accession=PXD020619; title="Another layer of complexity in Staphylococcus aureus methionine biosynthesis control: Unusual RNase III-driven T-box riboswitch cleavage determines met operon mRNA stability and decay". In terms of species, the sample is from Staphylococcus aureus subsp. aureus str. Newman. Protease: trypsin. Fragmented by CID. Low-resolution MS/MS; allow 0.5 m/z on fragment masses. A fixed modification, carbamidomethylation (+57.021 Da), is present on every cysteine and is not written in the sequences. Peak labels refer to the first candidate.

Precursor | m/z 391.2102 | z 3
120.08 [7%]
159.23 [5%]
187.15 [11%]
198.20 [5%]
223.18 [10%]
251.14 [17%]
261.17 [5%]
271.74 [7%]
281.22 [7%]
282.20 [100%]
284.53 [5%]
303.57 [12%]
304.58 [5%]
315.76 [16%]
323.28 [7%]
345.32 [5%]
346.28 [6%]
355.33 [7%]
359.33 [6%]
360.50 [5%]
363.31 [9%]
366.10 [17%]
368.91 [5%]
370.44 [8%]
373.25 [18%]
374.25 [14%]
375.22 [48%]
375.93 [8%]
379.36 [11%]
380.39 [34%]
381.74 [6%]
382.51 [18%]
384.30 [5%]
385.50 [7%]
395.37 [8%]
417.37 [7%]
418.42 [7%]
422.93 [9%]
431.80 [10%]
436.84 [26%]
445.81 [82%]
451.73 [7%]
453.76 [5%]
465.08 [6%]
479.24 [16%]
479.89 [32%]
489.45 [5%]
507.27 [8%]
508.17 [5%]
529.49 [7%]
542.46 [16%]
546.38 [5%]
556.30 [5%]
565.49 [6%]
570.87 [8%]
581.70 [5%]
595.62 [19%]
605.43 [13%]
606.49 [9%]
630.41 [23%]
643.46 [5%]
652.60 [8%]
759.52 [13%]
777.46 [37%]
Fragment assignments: 282.20 [y2+ +PR(+10)]; 395.37 [y3+ +I]; 542.46 [y4+ +F]; 271.74 [y4++]; 643.46 [y5+ +T]; 529.49 [b4+]; 630.41 [b5+ +T]; 315.76 [b5++]; 777.46 [b6+ +F]; 445.81 [b7++ +I]; 759.52 [b6-H2O+]; 380.39 [b6-H2O++]; 436.84 [b7-H2O++]; 120.08 [immonium F]
Peptide candidates:
* VHYETFIPR(+10) (high)
Mods: a heavy SILAC label on R9
Theoretical neutral mass: 1170.6061 Da
Mass error: +2.3 ppm
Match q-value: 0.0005
Protein: nitric oxide dioxygenase (NWMN_0175, A0A0H3K6G1)
Taxon: Staphylococcus aureus